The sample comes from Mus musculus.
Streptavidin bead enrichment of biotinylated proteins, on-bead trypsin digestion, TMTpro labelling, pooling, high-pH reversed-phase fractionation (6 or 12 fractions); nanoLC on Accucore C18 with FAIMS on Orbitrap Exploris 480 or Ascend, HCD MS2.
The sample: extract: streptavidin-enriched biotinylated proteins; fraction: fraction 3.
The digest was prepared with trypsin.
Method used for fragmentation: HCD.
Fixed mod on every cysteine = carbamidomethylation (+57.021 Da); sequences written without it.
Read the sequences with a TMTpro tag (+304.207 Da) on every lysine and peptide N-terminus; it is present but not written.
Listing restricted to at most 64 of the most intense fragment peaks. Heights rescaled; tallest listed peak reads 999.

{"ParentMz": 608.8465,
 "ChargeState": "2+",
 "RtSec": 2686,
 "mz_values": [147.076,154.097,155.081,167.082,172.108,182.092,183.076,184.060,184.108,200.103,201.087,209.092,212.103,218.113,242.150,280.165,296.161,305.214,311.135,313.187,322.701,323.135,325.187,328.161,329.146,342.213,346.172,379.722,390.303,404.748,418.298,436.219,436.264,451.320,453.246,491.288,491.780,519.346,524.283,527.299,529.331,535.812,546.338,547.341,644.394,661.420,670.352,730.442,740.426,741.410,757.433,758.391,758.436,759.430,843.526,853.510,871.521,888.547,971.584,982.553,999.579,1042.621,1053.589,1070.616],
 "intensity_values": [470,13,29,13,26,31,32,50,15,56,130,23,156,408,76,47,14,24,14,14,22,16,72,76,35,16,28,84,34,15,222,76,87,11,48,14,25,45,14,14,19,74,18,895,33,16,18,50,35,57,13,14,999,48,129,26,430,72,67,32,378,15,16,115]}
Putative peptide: LEPNLQAQ
Confidence in the match: 0.99
Formula: C47[13C]7H90N12[15N]2O17; Mass error: +0.0 ppm; Intensity explained: 85%; Cleavages seen: 7 of 7; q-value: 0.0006; Protein match: AP-2 complex subunit alpha-2 (Ap2a2, P17427); Protein positions: 906-913; Neutral mass: 1215.678 Da; Order taken from the database: none
Marked peaks: 147.076 [y1] | 184.108 [int PN-CO] | 200.103 [y2-H2O] | 201.087 [y2-NH3] | 212.103 [int PN] | 218.113 [y2] | 242.150 [int LQ] | 305.214 [cleaved tag] | 313.187 [int LQA] | 325.187 [int PNL] | 328.161 [y3-H2O] | 329.146 [y3-NH3] | 346.172 [y3] | 390.303 [a1] | 418.298 [b1] | 453.246 [int PNLQ] | 519.346 [a2] | 524.283 [int PNLQA] | 529.331 [b2-H2O] | 547.341 [b2] | 644.394 [b3] | 670.352 [y6] | 730.442 [a4] | 740.426 [b4-H2O] | 741.410 [b4-NH3] | 758.436 [b4] | 843.526 [a5] | 853.510 [b5-H2O] | 871.521 [b5] | 971.584 [a6] | 982.553 [b6-NH3] | 999.579 [b6] | 1042.621 [a7] | 1053.589 [b7-NH3] | 1070.616 [b7]